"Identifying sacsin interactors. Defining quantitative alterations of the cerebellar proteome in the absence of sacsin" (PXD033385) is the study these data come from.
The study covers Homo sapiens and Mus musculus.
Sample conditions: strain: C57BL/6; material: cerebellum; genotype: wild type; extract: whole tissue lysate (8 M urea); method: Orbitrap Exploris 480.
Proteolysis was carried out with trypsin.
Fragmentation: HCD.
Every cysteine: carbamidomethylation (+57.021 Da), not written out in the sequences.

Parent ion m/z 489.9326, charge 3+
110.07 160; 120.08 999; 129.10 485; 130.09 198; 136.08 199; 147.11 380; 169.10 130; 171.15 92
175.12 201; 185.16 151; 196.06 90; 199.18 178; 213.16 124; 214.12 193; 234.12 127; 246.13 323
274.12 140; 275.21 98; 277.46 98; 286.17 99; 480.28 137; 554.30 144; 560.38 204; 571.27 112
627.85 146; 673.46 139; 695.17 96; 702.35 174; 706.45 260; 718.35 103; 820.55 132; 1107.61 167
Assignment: VNFGDDFLTALKK (almost certain)
Formula: C68H106N16O20
Precursor mass error: -0.7 ppm
Cleavages seen: 7 of 12
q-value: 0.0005
Species: Mus musculus
Stretches of unproven order: V1-N2, G4-D6, T9-L11
Annotation: 147.11 [y1], 275.21 [y2], 560.38 [y5], 673.46 [y6], 820.55 [y7], 1107.61 [y10], 554.30 [y10++], 627.85 [y11++], 214.12 [b2], 129.10 [y1-H2O], 130.09 [y1-NH3], 120.08 [immonium F]